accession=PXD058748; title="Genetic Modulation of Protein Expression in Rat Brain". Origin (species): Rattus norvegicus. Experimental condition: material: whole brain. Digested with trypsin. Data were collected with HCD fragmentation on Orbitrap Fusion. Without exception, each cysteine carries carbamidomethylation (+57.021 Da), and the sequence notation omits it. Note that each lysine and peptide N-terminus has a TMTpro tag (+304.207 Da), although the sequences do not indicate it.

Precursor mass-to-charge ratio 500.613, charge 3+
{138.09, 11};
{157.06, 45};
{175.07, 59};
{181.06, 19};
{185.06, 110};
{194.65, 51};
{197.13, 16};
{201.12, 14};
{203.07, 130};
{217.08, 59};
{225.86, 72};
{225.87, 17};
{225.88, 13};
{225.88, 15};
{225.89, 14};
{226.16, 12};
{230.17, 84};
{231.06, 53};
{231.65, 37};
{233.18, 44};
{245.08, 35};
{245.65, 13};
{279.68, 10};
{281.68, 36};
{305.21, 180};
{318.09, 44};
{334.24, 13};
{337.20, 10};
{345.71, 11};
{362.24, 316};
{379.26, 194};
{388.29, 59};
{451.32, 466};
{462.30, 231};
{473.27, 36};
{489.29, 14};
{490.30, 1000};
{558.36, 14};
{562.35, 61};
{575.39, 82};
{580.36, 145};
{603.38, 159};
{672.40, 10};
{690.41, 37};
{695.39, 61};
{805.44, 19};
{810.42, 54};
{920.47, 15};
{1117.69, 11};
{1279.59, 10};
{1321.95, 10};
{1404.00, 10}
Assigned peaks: 451.32: y1 +K, 226.16: y1++, 580.36: y2 +E, 695.39: y3 +D, 810.42: y4 +D, 362.24: b1 +G, 490.30: b2 +Q, 603.38: b3 +L, 690.41: b4 +S, 805.44: b5 +D, 920.47: b6 +D, 562.35: y2-H2O, 281.68: y2-H2O++, 473.27: b2-NH3, 672.40: b4-H2O, 334.24: a1, 462.30: a2, 575.39: a3, 175.07: int(SD-CO), 185.06: int(SD-H2O), 201.12: int(LS), 203.07: int(SD), 217.08: int(DE-CO), 231.06: int(DD), 245.08: int(DE), 318.09: int(SDD), 305.21: tag ion
Assignment: GQLSDDEK
Match confidence: confident
Modifications: only the fixed ones
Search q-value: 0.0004
Precursor neutral mass: 1498.817 Da
Order not fixed by the main ion series: none